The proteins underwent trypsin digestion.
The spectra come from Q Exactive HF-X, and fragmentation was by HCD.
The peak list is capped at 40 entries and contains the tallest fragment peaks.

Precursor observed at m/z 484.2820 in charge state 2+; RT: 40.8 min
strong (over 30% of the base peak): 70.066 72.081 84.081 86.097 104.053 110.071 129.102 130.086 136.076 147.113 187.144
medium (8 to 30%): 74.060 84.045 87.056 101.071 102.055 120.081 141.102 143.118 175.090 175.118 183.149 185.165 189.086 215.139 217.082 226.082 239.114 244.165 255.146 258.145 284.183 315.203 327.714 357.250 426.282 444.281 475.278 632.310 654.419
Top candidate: QNAPISPIK (prob. 0.99)
PTMs: none
Theoretical neutral mass: 966.5498 Da
Precursor mass error: -0.4 ppm
Matched intensity: 48%
Observed mass: 966.549 Da
Labelled peaks: 70.066 = imm. P, 84.045 = imm. Q-NH3, 84.081 = imm. K-NH3, 86.097 = imm. L/I, 87.056 = imm. N, 101.071 = a1+, 129.102 = y1-H2O+, 130.086 = y1-NH3+, 147.113 = y1+, 226.082 = b2-NH3+, 327.714 = y6++, 357.250 = y3+, 444.281 = y4+, 475.278 = parent-H2O++, 654.419 = y6+